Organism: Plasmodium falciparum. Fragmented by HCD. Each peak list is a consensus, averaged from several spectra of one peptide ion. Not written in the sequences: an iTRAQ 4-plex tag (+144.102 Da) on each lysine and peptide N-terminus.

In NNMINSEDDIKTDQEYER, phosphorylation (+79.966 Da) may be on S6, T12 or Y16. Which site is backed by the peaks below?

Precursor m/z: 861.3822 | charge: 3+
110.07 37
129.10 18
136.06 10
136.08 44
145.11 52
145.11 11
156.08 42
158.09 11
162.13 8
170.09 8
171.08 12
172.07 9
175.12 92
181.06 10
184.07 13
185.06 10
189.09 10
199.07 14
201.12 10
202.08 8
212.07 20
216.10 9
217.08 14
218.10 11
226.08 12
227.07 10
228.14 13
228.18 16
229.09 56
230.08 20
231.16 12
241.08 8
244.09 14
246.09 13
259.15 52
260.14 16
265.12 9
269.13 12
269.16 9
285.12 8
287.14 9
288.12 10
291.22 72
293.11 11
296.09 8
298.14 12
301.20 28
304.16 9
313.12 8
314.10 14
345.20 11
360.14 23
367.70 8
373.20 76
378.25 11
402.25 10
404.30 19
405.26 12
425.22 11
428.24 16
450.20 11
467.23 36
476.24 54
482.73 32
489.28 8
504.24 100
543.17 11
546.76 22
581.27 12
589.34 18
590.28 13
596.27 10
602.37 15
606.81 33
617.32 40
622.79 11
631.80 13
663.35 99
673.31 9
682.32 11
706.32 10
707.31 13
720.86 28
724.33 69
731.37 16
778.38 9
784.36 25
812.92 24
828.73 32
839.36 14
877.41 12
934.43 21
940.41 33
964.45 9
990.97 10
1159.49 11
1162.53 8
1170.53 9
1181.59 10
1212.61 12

Ion(s) y8^2 at 606.81, y9^2 at 663.35 and y7 at 940.41: match for S6, no match for T12. y3 at 467.23, y9^2 at 663.35 and y5 at 724.33 can be matched with the modification on S6, but not with it on Y16. The site is S6, that is, NNMINS[+79.9663]EDDIKTDQEYER.

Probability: 0.99
Interpreted peaks: 136.08 is immonium Y | 145.11 is cleaved tag | 158.09 is y1-NH3 | 175.12 is y1 | 189.09 is TD-CO internal | 199.07 is TD-H2O internal | 216.10 is DQ-CO internal | 217.08 is TD internal | 218.10 is NM-CO internal | 228.14 is IN internal | 231.16 is a1 | 244.09 is DQ internal | 246.09 is NM internal | 259.15 is b1 | 265.12 is EY-CO internal | 287.14 is y2-NH3 | 293.11 is EY internal | 304.16 is y2 | 345.20 is a2 | 373.20 is b2 | 450.20 is y3-NH3 | 467.23 is y3 | 476.24 is a3 | 489.28 is KTD internal | 504.24 is b3 | 589.34 is a4 | 596.27 is y4 | 602.37 is DIKT internal | 606.81 is y8^2 | 617.32 is b4 | 663.35 is y9^2 | 706.32 is y5-H2O | 707.31 is y5-NH3 | 720.86 is y10^2 | 724.33 is y5 | 731.37 is b5 | 778.38 is y11^2 | 828.73 is prec-H3PO4^3 | 839.36 is y6 | 877.41 is y13-H3PO4^2 | 934.43 is y14-H3PO4^2 | 940.41 is y7 | 990.97 is y15-H3PO4^2 | 1159.49 is b9-H3PO4 | 1212.61 is y8